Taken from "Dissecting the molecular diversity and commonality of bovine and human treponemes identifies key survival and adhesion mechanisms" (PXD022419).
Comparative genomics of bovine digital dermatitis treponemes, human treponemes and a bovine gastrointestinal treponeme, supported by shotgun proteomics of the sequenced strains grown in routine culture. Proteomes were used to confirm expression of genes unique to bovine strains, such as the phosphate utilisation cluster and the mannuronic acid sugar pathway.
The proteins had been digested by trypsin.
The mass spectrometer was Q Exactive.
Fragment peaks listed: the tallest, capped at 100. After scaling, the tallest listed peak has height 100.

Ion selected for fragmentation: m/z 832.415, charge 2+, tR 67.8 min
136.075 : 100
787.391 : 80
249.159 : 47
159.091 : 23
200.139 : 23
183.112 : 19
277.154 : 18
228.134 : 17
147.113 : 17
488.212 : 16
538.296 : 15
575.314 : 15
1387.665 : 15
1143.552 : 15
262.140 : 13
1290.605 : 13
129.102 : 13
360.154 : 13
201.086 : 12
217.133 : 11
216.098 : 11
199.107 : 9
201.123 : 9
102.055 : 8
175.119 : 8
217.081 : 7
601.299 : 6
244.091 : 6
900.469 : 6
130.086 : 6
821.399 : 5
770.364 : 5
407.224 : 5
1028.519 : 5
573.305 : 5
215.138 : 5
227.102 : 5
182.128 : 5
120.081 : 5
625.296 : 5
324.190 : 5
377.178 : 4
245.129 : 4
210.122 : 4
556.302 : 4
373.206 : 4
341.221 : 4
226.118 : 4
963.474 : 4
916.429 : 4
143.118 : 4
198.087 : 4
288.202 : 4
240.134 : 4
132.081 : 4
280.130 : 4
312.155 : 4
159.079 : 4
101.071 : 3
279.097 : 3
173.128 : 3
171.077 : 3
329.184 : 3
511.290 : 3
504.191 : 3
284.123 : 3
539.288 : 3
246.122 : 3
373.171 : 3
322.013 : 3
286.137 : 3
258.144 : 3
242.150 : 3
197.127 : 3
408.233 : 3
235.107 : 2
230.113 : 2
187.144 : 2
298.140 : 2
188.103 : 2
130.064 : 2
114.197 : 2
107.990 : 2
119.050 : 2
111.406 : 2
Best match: LYPFDQIPDSAEIR 0.90
PTMs: none
Molecular formula: C76H114N18O24
Monoisotopic mass: 1662.8253 Da
Explained intensity: 54%
Bond coverage: 8 of 13
Source protein: Uncharacterized protein (HMPREF9195_01290, A0AA87TF21)
Marked peaks: 175.119: y1; 288.202: y2; 575.314: y5; 787.391: y7; 900.469: y8; 1028.519: y9; 1143.552: y10; 1387.665: y12; 277.154: b2; 770.364: y7-NH3; 249.159: a2; 201.086: internal-AE; 216.098: internal-DQ-CO; 217.133: internal-PF-CO; 242.150: internal-QI; 244.091: internal-DQ; 245.129: internal-PF; 360.154: internal-PFD; 488.212: internal-PFDQ; 601.299: internal-PFDQI; 101.071: imm(Q); 102.055: imm(E); 120.081: imm(F); 136.075: imm(Y)